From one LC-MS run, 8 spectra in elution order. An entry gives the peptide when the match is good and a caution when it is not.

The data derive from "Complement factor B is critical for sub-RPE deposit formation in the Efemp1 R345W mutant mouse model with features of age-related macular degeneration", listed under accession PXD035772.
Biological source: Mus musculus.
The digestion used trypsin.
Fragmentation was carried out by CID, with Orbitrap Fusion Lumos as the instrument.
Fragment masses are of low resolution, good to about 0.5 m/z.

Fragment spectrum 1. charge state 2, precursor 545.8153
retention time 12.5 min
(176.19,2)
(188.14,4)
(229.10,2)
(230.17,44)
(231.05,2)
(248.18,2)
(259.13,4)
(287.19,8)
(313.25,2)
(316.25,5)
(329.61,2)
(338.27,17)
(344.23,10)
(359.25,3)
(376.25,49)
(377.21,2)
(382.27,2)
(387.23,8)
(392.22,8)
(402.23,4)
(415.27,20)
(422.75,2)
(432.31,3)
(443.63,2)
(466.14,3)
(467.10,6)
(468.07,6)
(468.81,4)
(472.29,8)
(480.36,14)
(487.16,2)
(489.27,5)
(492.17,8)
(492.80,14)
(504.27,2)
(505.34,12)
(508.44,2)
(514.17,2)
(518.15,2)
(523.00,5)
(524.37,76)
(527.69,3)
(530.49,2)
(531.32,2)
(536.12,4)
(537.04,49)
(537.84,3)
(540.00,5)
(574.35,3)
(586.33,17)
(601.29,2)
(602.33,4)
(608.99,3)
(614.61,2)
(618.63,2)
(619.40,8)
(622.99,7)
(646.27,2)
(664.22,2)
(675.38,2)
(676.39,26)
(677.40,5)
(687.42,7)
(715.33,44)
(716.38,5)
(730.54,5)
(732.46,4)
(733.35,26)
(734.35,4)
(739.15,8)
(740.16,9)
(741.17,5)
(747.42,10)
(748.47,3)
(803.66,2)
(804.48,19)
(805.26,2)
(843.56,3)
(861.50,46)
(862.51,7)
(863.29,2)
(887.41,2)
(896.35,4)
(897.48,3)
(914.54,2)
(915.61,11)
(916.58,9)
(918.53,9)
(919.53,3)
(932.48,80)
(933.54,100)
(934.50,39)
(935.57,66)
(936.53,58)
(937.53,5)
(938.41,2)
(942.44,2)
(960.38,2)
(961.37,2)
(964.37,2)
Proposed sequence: [TMT6plex]-GGAGNEK[TMT6plex] (almost certain)
Calculated mass: 1089.6184 Da
Error: -2.2 ppm
Bond coverage: 6 of 6
Observed mass: 1089.616 Da
Marked peaks:
* 259.13 = a1
* 287.19 = b1
* 316.25 = a2
* 344.23 = b2
* 359.25 = y1-NH3
* 376.25 = y1
* 377.21 = y1 iso1
* 387.23 = a3
* 415.27 = b3
* 472.29 = b4
* 505.34 = y2
* 537.04 = precursor-H2O 2+
* 586.33 = b5
* 602.33 = y3-NH3
* 619.40 = y3
* 676.39 = y4
* 677.40 = y4 iso1
* 687.42 = a6
* 715.33 = b6
* 716.38 = b6 iso1
* 747.42 = y5
* 748.47 = y5 iso1
* 804.48 = y6

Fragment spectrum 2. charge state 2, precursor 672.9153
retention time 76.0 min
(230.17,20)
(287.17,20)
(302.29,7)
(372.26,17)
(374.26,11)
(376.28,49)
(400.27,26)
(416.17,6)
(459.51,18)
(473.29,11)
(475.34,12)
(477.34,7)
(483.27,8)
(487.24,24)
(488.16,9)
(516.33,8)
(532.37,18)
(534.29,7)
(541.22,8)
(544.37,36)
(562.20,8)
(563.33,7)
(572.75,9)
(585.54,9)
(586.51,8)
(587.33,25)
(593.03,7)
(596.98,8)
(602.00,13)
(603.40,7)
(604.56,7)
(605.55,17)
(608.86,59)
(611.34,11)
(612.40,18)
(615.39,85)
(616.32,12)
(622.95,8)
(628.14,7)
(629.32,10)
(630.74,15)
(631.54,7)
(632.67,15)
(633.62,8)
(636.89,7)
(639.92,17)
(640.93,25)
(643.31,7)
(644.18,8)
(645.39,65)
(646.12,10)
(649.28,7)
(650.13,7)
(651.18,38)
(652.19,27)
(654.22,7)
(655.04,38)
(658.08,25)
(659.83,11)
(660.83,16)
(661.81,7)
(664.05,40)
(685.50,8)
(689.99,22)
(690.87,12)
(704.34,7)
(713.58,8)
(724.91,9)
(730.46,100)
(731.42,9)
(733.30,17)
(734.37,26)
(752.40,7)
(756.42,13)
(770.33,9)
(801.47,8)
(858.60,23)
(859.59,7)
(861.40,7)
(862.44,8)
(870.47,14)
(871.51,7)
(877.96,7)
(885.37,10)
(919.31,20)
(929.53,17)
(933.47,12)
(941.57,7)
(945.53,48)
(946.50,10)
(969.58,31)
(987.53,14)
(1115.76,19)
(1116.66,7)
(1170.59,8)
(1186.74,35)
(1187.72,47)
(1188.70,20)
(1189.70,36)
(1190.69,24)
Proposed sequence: [TMT6plex]-GISGAPTGVK[TMT6plex] (almost certain)
Calculated mass: 1343.8178 Da
Error: -1.3 ppm
Bond coverage: 8 of 9
Observed mass: 1343.816 Da
Marked peaks:
* 287.17 = b1
* 372.26 = a2
* 376.28 = y1
* 400.27 = b2
* 473.29 = y8 2+
* 475.34 = y2
* 487.24 = b3
* 488.16 = b3 iso1
* 516.33 = a4
* 532.37 = y3
* 544.37 = b4
* 587.33 = a5
* 615.39 = b5
* 616.32 = b5 iso1
* 664.05 = precursor-H2O 2+
* 730.46 = y5
* 731.42 = y5 iso1
* 801.47 = y6
* 858.60 = y7
* 859.59 = y7 iso1
* 870.47 = b8
* 871.51 = b8 iso1
* 941.57 = a9
* 945.53 = y8
* 946.50 = y8 iso1
* 969.58 = b9

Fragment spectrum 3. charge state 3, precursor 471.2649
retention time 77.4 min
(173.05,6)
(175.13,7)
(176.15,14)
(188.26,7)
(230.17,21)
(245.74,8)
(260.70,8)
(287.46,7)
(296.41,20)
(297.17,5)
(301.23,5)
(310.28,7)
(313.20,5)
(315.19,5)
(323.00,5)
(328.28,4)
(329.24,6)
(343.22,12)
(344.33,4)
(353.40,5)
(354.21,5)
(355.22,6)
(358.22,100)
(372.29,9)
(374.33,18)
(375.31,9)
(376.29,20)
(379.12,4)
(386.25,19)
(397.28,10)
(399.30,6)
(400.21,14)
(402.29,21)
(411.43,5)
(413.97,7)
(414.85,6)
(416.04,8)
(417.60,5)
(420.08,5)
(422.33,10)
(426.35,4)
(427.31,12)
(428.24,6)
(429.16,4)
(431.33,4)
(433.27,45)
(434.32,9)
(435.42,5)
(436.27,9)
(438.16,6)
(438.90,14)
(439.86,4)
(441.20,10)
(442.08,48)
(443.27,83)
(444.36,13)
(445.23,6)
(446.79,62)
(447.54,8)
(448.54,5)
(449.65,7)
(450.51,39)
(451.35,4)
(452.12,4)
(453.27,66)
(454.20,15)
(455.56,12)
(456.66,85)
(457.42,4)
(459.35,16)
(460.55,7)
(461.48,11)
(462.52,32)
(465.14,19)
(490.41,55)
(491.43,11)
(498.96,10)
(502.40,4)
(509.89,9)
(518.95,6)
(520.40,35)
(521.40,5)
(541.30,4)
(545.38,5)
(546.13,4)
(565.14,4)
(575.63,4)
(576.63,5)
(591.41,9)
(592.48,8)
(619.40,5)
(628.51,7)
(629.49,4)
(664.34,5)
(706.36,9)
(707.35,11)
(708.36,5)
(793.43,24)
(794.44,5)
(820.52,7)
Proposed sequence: [TMT6plex]-DGYVEVSGK[TMT6plex] (highly likely)
Calculated mass: 1410.7760 Da
Error: -2.2 ppm
Bond coverage: 6 of 8
Observed mass: 1410.773 Da
Marked peaks:
* 260.70 = y3 2+
* 310.28 = y4 2+
* 358.22 = y1-H2O
* 374.33 = a2
* 376.29 = y1
* 397.28 = b5 2+
* 402.29 = b2
* 433.27 = y2
* 434.32 = y2 iso1
* 446.79 = b6 2+
* 490.41 = b7 2+
* 509.89 = b8-H2O 2+
* 520.40 = y3
* 521.40 = y3 iso1
* 619.40 = y4
* 664.34 = b4
* 793.43 = b5
* 794.44 = b5 iso1

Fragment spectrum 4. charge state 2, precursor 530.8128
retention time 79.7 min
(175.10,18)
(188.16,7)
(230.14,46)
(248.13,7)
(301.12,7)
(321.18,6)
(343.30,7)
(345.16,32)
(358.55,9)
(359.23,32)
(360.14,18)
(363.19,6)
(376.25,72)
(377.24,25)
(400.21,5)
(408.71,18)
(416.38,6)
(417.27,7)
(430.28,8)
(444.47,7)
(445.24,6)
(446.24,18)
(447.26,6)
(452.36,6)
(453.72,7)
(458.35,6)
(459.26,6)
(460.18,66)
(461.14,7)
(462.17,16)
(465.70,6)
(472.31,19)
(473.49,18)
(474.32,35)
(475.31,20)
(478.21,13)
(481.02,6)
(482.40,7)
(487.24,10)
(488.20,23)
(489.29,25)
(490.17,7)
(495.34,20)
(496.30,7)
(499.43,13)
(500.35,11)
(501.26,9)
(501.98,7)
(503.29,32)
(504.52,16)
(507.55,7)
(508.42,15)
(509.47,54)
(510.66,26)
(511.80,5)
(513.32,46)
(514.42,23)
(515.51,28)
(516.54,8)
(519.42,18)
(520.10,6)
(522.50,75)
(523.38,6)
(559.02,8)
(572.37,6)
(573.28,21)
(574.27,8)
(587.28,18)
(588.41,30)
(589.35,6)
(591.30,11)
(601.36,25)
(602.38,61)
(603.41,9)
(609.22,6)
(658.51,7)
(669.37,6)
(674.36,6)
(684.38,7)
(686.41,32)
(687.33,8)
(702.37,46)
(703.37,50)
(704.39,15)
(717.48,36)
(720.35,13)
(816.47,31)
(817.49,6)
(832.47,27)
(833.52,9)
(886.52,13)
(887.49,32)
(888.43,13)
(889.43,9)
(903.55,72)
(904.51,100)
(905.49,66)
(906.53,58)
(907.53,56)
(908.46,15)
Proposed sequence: [TMT6plex]-ETLLAER (about even)
Observed mass: 1059.611 Da
Marked peaks:
* 175.10 = y1
* 359.23 = b1
* 460.18 = b2
* 461.14 = b2 iso1
* 488.20 = y4
* 573.28 = b3
* 574.27 = b3 iso1
* 601.36 = y5
* 684.38 = y6-H2O
* 686.41 = b4
* 687.33 = b4 iso1
* 702.37 = y6
* 886.52 = b6

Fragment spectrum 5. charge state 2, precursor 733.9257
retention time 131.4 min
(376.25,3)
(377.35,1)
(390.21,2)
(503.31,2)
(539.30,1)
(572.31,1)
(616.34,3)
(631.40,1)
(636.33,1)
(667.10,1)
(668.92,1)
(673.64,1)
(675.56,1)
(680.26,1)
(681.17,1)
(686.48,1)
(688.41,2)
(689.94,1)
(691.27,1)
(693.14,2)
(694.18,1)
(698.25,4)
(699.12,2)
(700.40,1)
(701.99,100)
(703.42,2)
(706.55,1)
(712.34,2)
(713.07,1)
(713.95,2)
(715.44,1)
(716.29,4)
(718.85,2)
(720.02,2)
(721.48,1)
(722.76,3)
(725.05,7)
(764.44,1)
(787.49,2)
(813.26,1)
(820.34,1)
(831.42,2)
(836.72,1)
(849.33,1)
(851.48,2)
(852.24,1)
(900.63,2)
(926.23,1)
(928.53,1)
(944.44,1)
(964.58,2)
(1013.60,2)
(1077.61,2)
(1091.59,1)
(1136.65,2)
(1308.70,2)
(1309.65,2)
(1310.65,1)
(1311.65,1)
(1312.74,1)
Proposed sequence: [TMT6plex]-C[Carbamidomethyl]IISQLM[Oxidation]K[TMT6plex] (highly likely)
Calculated mass: 1465.8402 Da
Error: -2.3 ppm
Bond coverage: 4 of 7
Observed mass: 1465.837 Da
Marked peaks:
* 376.25 = y1
* 390.21 = b1
* 616.34 = b3
* 703.42 = b4
* 725.05 = precursor-H2O 2+
* 851.48 = y5

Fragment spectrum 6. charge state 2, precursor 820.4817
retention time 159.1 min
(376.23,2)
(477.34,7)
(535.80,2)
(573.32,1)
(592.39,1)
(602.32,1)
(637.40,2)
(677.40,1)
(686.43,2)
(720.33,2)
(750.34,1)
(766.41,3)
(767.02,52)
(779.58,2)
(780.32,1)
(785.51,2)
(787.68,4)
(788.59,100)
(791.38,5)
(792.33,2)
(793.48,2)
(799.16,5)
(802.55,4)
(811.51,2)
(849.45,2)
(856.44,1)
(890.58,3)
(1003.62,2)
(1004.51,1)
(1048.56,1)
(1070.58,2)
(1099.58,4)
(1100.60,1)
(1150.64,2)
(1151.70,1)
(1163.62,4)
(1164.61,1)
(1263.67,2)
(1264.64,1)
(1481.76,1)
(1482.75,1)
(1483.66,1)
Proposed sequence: [TMT6plex]-M[Oxidation]LFLVAQDTK[TMT6plex] (highly likely)
Calculated mass: 1638.9421 Da
Error: +4.1 ppm
Bond coverage: 8 of 9
Observed mass: 1638.949 Da
Marked peaks:
* 376.23 = y1
* 477.34 = y2
* 720.33 = y4
* 791.38 = y5
* 792.33 = y5 iso1
* 849.45 = b5
* 890.58 = y6
* 1003.62 = y7
* 1004.51 = y7 iso1
* 1048.56 = b7
* 1150.64 = y8
* 1151.70 = y8 iso1
* 1163.62 = b8
* 1164.61 = b8 iso1

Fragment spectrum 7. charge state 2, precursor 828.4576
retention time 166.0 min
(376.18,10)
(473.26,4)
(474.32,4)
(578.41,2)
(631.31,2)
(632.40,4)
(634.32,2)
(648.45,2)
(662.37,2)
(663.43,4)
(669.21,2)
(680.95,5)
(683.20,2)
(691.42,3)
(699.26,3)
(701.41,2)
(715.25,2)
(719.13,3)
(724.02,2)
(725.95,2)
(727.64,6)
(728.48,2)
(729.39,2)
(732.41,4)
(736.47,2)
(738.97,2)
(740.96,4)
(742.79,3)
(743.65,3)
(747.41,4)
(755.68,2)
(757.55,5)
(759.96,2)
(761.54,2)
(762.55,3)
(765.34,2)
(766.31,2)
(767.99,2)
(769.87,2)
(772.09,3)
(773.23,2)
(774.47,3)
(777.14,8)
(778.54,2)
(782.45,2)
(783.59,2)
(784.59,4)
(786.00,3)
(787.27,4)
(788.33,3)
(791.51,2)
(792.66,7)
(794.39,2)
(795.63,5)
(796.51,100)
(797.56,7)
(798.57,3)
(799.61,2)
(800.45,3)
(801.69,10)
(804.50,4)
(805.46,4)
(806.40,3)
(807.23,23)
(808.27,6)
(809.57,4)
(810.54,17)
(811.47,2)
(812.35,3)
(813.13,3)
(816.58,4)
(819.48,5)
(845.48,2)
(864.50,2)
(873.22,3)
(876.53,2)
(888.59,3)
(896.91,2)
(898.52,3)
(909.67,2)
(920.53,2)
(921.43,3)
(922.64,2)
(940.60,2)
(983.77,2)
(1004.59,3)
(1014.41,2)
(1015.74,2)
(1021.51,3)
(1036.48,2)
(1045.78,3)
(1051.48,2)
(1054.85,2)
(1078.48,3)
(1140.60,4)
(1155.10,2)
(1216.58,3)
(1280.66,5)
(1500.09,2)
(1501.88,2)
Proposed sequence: [TMT6plex]-EQFLM[Oxidation]AISDK[TMT6plex] (highly likely)
Calculated mass: 1654.9006 Da
Error: +0.0 ppm
Bond coverage: 6 of 9
Observed mass: 1654.901 Da
Marked peaks:
* 376.18 = y1
* 473.26 = y2-H2O
* 474.32 = y2-NH3
* 578.41 = y3
* 634.32 = b3
* 691.42 = y4
* 729.39 = b4-H2O
* 747.41 = b4
* 762.55 = y5
* 876.53 = b5-H2O
* 1004.59 = y7-H2O
* 1078.48 = b7

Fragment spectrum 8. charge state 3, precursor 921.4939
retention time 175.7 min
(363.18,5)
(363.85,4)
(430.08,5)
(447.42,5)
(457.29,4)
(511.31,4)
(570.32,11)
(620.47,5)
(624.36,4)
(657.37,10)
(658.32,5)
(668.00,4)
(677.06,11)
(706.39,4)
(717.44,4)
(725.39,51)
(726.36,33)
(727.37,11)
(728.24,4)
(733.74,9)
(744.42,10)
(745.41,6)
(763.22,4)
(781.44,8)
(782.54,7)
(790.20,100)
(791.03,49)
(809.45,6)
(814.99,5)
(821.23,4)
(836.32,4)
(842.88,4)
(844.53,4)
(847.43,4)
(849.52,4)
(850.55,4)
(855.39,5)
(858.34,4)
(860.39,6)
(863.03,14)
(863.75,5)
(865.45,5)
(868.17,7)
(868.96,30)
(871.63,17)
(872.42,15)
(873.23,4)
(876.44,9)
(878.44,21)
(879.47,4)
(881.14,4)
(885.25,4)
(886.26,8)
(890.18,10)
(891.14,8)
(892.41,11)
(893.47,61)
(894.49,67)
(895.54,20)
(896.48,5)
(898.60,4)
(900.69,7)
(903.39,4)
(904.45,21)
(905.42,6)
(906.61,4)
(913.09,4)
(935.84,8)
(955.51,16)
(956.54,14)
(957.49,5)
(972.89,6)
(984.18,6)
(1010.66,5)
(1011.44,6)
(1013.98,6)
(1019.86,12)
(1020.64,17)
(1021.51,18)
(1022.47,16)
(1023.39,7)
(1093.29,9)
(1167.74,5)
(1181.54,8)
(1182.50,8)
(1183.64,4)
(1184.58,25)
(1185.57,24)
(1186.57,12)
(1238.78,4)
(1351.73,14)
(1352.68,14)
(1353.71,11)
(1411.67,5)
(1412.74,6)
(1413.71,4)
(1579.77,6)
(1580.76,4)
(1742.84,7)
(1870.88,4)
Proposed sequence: [TMT6plex]-NLLSSPNPEGINIYQPAPPTGPTR (almost certain)
Calculated mass: 2761.4602 Da
Error: -0.1 ppm
Bond coverage: 14 of 23
Observed mass: 2761.460 Da
Marked peaks:
* 363.18 = y7 2+
* 447.42 = y9 2+
* 457.29 = b2
* 511.31 = y10 2+
* 570.32 = b3
* 657.37 = b4
* 658.32 = b4 iso1
* 706.39 = y13 2+
* 725.39 = y7
* 733.74 = b12 2+
* 744.42 = b5
* 745.41 = b5 iso1
* 790.20 = b13 2+
* 871.63 = b14 2+
* 876.44 = y9-NH3
* 893.47 = y9
* 904.45 = y17 2+
* 935.84 = b15 2+
* 955.51 = b7
* 984.18 = b16 2+
* 1019.86 = b17 2+
* 1021.51 = y10
* 1181.54 = b9
* 1182.50 = b9 iso1
* 1184.58 = y11
* 1185.57 = y11 iso1
* 1238.78 = b10
* 1351.73 = b11
* 1352.68 = b11 iso1
* 1411.67 = y13